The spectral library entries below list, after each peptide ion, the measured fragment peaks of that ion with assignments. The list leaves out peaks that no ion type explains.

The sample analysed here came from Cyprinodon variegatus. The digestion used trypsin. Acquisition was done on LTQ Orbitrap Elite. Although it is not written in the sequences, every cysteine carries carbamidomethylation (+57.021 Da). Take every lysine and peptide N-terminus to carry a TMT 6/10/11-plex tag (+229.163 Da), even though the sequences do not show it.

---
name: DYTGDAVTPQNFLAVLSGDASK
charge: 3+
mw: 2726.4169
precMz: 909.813
productMz: [226.119, 230.170, 340.161, 376.276, 441.211, 463.309, 534.346, 649.375, 706.392, 781.356, 793.425, 824.399, 852.394, 906.509, 951.459, 1034.492, 1052.512]
abundance: [34, 24, 39, 11, 14, 18, 26, 13, 32, 85, 50, 10, 79, 42, 59, 18, 100]
annotation: ["internal PQ", "cleaved tag", "internal PQN", "y1", "internal TPQN", "y2", "y3", "y4", "y5", "b5", "y6", "a6", "b6", "y7", "b7", "b8-18", "b8"]
Posterior probability: 99%